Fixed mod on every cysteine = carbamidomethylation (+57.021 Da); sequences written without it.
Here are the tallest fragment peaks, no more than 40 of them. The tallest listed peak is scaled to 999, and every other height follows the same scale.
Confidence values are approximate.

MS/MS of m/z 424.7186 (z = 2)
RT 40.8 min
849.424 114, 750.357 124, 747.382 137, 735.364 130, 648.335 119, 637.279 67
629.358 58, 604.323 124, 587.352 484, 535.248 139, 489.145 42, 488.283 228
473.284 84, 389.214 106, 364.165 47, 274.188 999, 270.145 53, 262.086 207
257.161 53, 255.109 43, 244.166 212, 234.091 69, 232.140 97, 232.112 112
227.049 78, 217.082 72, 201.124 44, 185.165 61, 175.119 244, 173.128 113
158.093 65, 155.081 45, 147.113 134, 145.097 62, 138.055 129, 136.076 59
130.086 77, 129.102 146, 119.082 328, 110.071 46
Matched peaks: y1-NH3 (158.093) | y1 (175.119) | a2 (234.091) | y2-NH3 (257.161) | b2 (262.086) | y2 (274.188) | y3 (389.214) | y4 (488.283) | y5 (587.352) | y6 (747.382)
Call: TCVVDVR
Reliability: 99%
Mods: only the fixed ones
Theoretical neutral mass: 847.4222 Da
Error: +0.5 ppm
Intensity explained: 47%
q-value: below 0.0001
Protein: Uncharacterized protein (g.12131, A0A1B6GCY9)

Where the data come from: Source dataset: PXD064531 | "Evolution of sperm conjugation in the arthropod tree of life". Sample details: organism: Cuerna striata; material: spermatostyles (pooled from several males); extract: SDS-PAGE gel slice, in-gel tryptic digest; fraction: gel slice 2. Proteins were cut into peptides with trypsin. Measured on Orbitrap Fusion Lumos.